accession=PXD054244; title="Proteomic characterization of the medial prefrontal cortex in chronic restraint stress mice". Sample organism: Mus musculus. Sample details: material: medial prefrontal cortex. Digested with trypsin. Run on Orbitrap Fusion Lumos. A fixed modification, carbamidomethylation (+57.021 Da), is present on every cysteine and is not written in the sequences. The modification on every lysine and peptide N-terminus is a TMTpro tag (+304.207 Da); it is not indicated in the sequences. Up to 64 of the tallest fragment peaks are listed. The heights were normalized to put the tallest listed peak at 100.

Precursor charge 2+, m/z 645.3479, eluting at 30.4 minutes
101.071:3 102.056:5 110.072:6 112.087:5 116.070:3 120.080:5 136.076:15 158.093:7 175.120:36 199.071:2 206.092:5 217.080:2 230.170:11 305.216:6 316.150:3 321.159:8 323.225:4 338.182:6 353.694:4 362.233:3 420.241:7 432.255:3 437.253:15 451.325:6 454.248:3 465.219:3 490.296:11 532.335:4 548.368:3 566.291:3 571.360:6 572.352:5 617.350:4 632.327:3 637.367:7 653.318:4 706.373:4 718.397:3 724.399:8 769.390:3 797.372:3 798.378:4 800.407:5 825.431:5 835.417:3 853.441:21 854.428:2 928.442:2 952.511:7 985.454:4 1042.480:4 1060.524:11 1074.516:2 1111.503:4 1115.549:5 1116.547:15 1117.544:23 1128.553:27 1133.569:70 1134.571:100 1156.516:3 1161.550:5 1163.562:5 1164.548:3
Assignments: 175.120 is y1; 338.182 is y2; 437.253 is y3; 566.291 is y4; 653.318 is y5; 800.407 is y6; 928.442 is y7; 362.233 is b1; 490.296 is b2; 637.367 is b3; 724.399 is b4; 853.441 is b5; 952.511 is b6; 158.093 is y1-NH3; 321.159 is y2-NH3; 835.417 is b5-H2O; 316.150 is SEV internal; 101.071 is imm Q; 102.056 is imm E; 112.087 is imm R-NH3; 120.080 is imm F; 136.076 is imm Y; 305.216 is tag ion
Top candidate: GQFSEVYR
Estimated confidence: confident, 99%
Modified residues: only the fixed ones; Precursor error: +5.9 ppm; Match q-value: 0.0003; Order taken from the database: none